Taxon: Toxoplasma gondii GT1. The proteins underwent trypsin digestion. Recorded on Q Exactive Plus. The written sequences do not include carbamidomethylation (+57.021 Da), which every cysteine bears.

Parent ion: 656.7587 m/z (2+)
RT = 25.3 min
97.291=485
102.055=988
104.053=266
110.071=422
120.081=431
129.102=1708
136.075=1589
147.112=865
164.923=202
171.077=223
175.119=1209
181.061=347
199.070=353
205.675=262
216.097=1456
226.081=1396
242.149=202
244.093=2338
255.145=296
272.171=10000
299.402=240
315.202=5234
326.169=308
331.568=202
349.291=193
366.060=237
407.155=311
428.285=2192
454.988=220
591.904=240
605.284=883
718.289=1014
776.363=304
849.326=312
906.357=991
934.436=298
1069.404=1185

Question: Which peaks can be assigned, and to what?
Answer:
| m/z | ion |
|---|---|
| 175.119 | y1 +R |
| 272.171 | y2 +P |
| 718.289 | y6 |
| 849.326 | y7 +M |
| 906.357 | y8 +G |
| 244.093 | b2 +NE |
| 407.155 | b3 +Y |
| 255.145 | y2-NH3 |
| 226.081 | b2-H2O |
| 216.097 | a2 |
| 102.055 | imm E |
| 104.053 | imm M |
| 136.075 | imm Y |

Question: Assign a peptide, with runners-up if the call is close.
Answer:
  NEYGMSEDDPR (high, 99%)

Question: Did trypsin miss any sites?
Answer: No site was missed.

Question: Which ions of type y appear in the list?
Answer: y1, y2, y6, y7 and y8.